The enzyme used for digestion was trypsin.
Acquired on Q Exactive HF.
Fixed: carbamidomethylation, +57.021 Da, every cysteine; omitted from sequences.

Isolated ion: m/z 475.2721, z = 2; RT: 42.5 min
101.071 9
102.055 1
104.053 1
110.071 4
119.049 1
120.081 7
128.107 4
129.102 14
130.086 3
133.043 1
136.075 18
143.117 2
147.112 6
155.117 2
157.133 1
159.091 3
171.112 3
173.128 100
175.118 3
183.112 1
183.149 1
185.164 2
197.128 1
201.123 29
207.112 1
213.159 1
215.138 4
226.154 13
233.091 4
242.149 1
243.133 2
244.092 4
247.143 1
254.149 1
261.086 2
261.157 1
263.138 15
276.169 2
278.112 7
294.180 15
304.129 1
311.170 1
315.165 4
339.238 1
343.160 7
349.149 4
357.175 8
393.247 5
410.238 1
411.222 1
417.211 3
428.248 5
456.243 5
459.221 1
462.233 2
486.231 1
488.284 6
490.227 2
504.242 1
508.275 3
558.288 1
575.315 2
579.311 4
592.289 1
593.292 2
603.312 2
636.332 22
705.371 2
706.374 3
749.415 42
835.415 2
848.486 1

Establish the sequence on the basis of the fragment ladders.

The precursor, m/z 475.2721 with charge state 2+, has neutral mass 948.530 Da.

From a start of water plus a proton (19.018), the y ions read from the C-terminal end:
y1 147.112: +128.094 = K
y2 294.180: +147.068 = F
y3 393.247: +99.067 = V
y4 508.275: +115.028 = D
y5 579.311: +71.036 = A
y6 636.332: +57.021 = G
y7 749.415: +113.083 = L/I
y8 848.486: +99.071 = V
Delta mass, final y ion to intact peptide (MH+): 101.05 = T

The peptide that matches is TVLGADVFK, with a calculated mass of 948.528 Da. The mass differences alone cannot distinguish L from I.

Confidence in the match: almost certain
Annotation: 120.08 imm. F, 129.10 y_1-H2O, 130.09 y_1-NH3, 143.12 int LG-CO, 147.11 y_1, 171.11 int LG, 173.13 a_2, 183.11 b_2-H2O, 185.16 int VL-CO, 201.12 b_2, 213.16 int VL, 242.15 int LGA, 244.09 int GAD, 247.14 int VF, 276.17 y_2-H2O, 294.18 y_2, 343.16 int GADV, 357.18 int LGAD, 393.25 y_3, 508.28 y_4, 579.31 y_5, 636.33 y_6, 749.42 y_7, 848.49 y_8